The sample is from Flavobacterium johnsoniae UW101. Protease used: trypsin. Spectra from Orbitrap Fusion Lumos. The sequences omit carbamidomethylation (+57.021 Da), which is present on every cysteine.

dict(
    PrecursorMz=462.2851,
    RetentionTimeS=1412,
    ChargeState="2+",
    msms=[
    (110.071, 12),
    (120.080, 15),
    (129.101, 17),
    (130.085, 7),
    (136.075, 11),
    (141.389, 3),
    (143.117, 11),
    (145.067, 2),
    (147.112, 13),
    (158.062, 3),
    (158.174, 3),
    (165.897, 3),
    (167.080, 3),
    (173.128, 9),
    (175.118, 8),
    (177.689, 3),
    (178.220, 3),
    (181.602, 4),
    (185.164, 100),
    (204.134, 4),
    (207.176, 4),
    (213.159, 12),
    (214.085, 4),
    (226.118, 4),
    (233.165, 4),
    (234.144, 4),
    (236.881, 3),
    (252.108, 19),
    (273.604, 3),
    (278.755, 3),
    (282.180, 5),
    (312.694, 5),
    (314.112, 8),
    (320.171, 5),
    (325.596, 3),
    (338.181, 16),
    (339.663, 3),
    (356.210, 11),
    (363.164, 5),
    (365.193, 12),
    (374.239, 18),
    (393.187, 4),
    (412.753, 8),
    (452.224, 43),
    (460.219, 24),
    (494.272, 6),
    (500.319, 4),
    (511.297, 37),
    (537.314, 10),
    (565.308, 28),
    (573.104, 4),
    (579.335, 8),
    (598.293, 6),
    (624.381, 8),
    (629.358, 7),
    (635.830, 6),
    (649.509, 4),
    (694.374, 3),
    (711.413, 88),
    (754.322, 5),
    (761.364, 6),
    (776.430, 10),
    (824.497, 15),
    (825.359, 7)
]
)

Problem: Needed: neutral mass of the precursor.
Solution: 922.556 Da, calculated as (m/z − 1.00728) × 2.

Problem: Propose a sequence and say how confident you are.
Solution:
1. VISIHNIK - high, 99%

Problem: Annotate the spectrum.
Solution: 147.112 [y(1) +K]; 374.239 [y(3) +NI]; 511.297 [y(4) +H]; 624.381 [y(5) +I]; 312.694 [y(5)++]; 711.413 [y(6) +S]; 356.210 [y(6)++]; 824.497 [y(7) +I]; 412.753 [y(7)++]; 213.159 [b(2) +VI]; 129.101 [y(1)-H2O]; 130.085 [y(1)-NH3]; 494.272 [y(4)-NH3]; 282.180 [b(3)-H2O]; 185.164 [a(2)]; 252.108 [internal-HN]; 320.171 [internal-SIH-H2O]; 338.181 [internal-SIH]; 365.193 [internal-IHN]; 452.224 [internal-SIHN]; 110.071 [imm. H]

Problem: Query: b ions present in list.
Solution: b2.

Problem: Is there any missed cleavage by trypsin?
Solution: Missed cleavages: none.